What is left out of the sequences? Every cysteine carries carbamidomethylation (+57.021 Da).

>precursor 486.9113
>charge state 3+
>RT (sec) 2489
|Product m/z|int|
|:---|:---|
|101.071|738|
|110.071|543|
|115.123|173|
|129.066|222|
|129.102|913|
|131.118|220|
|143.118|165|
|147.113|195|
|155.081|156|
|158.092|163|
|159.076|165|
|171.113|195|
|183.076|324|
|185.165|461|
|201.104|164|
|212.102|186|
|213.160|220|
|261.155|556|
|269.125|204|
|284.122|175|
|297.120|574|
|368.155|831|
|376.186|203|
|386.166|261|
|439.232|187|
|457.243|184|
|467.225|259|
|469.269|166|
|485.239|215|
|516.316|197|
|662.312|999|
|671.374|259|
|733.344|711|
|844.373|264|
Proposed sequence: EAGGAVLQAGTQDNK
Probability correct: 99%
Chemical formula: C59H99N19O24; Calculated monoisotopic mass: 1457.7110 Da; Precursor mass error: +0.7 ppm; Backbone bonds with an ion: 7 of 14; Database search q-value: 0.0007; Protein: 3'(2'),5'-bisphosphate nucleotidase 1 (CHLRE_08g376100v5, A0A2K3DHQ7); Protein positions: 248-262; Residues the ladder does not order: E1-A5, L7-Q8, G10-Q12
Fragment assignments: 147.113 (y1), 261.155 (y2), 376.186 (y3), 662.312 (y6), 733.344 (y7), 386.166 (b5), 485.239 (b6), 129.102 (y1-H2O), 844.373 (y8-NH3), 183.076 (b2-H2O), 297.120 (b4-H2O), 368.155 (b5-H2O), 467.225 (b6-H2O), 457.243 (a6), 129.066 (int AG), 143.118 (int AV-CO), 159.076 (int GT), 171.113 (int AV), 185.165 (int VL-CO), 213.160 (int VL), 101.071 (imm(Q))

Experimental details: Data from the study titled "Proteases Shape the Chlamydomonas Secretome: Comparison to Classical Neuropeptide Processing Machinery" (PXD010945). The sample was taken from Chlamydomonas reinhardtii. Sample conditions: material: soluble secretome of mating gametes; extract: SDS-PAGE gel slice, tryptic digest. Proteins were digested with trypsin. Data were collected on Orbitrap Fusion.